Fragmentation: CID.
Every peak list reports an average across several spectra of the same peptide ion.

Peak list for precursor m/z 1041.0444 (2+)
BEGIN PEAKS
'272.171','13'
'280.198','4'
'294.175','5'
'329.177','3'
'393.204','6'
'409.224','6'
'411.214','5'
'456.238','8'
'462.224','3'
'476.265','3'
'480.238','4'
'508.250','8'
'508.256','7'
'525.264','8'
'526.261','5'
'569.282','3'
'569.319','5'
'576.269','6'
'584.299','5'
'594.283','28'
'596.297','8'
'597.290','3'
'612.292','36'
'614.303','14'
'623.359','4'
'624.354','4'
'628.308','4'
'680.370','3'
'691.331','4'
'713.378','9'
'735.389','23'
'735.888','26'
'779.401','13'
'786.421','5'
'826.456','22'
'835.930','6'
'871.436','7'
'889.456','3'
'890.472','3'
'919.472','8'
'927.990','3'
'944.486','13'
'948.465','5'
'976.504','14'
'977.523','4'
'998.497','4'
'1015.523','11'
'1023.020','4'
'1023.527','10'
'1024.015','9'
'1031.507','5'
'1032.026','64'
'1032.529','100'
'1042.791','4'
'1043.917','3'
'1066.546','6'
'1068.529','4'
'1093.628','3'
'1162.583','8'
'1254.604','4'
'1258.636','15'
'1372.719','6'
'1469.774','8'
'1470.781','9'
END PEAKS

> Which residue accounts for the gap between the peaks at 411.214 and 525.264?
Gap of 114.050 observed, consistent with residue mass 114.043 for asparagine (N).

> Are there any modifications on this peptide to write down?
No, nothing to report.

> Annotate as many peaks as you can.
- y2, 272.171
- b4-H2O, 393.204
- y3, 409.224
- b4, 411.214
- b5-NH3, 508.250
- y9²⁺, 508.256
- b5, 525.264
- b5 13C, 526.261
- a6, 584.299
- b6-H2O, 594.283
- b6, 612.292
- y5, 623.359
- b7-H2O, 691.331
- y13²⁺, 735.389
- y13²⁺ 13C, 735.888
- y6, 786.421
- y15²⁺, 835.930
- y16²⁺, 871.436
- b9, 919.472
- y17²⁺, 927.990
- y8, 944.486
- y18²⁺, 976.504
- y9-NH3, 998.497
- y9, 1015.523
- parent-H2O²⁺, 1032.026
- parent-NH3²⁺, 1032.529
- b10, 1066.546
- y10, 1162.583
- y11-NH3, 1258.636
- y12, 1372.719
- y13, 1469.774
- y13 13C, 1470.781

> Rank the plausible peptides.
EPLANSPPLFAGTYTLHPR
Match probability: 99%

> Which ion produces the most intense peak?
The peak at m/z 1032.529 belongs to parent-NH3²⁺, i.e. the whole peptide after loss of ammonia.

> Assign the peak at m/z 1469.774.
Peak m/z 1469.774 -> y13: the last 13 residues (PPLFAGTYTLHPR), charge 1+.

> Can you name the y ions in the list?
y2, y3, y5, y6, y8, y9, y10, y12, y13, y15, y16, y17 and y18.